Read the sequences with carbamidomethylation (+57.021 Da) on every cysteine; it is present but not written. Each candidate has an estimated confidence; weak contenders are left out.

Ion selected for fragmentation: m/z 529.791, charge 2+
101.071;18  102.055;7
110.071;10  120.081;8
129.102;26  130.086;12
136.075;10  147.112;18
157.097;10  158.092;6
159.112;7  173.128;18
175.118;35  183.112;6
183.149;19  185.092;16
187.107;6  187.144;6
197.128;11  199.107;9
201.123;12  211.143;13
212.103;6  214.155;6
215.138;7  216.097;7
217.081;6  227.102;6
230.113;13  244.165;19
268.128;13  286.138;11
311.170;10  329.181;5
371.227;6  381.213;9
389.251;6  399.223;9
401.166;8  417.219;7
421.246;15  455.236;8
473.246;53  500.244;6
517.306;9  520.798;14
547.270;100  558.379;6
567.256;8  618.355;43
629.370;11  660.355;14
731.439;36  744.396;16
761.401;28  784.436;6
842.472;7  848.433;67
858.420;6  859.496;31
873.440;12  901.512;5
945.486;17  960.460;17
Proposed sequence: LPSTIPSSEK [99%]
Chemical formula: C46H79N11O17 | Monoisotopic mass: 1057.5655 Da | Matched intensity: 43% | Bonds covered: 6 of 9 | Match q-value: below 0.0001 | Protein: ABC transporter G family member 28-like (LOC116307862, A0A6P8J271) | Position in protein: 398-407 | Precursor neutral mass: 1057.567 Da | Order taken from the database: P6-E9
Assigned peaks: 102.055: Imm-E, 129.102: y1-H2O, 130.086: y1-NH3, 147.112: y1, 183.149: a2, 211.143: b2, 268.128: internal-PST-H2O, 286.138: internal-PST, 371.227: a4, 399.223: b4, 401.166: internal-PSSE, 473.246: y9++, 547.270: y5, 660.355: y6, 761.401: y7, 848.433: y8, 945.486: y9
Apparently also in the isolation window: VTQITQTIR, 2+, precursor 530.31. Ions: 175.118: y1, 201.123: b2, 329.181: b3, 389.251: y3, 517.306: y4, 618.355: y5, 731.439: y6, 859.496: y7

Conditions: The biological source of the sample is Actinia fragacea. The sample: material: nematocysts; extract: SDT buffer protein extract, trypsin digest. Peptides were generated by digestion with trypsin. The instrument was Q Exactive HF.